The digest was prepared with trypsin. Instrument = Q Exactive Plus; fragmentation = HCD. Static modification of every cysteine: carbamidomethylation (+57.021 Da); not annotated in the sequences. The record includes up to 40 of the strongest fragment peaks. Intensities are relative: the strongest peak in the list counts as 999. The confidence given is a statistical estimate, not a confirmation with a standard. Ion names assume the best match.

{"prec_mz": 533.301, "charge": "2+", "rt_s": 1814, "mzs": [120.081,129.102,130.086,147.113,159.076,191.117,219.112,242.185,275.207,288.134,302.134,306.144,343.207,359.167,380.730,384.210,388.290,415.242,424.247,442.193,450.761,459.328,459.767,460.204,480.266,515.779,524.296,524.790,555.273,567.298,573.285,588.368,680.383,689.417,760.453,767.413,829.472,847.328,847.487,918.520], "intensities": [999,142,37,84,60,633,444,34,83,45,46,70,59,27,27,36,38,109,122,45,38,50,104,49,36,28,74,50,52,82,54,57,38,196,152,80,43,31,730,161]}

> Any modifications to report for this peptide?
Negative.

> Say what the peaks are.
147.113 -> y1; 275.207 -> y2; 388.290 -> y3; 459.328 -> y4; 588.368 -> y5; 689.417 -> y6; 760.453 -> y7; 380.730 -> y7 2+; 847.487 -> y8; 424.247 -> y8 2+; 918.520 -> y9; 459.767 -> y9 2+; 219.112 -> b2; 306.144 -> b3; 129.102 -> y1-H2O; 130.086 -> y1-NH3; 829.472 -> y8-H2O; 415.242 -> y8-H2O 2+; 450.761 -> y9-H2O 2+; 288.134 -> b3-H2O; 359.167 -> b4-H2O; 191.117 -> a2; 524.296 -> precursor-H2O 2+; 524.790 -> precursor-NH3 2+; 159.076 -> internal-AS; 242.185 -> internal-LK; 302.134 -> internal-ATE; 120.081 -> imm F

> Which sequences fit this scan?
* FASATEALKK (prob. 99%)
Likely also present: EGISISHPAR, charge 2, m/z 533.79; its peaks: 343.207 -> y3; 480.266 -> y4; 567.298 -> y5; 680.383 -> y6; 767.413 -> y7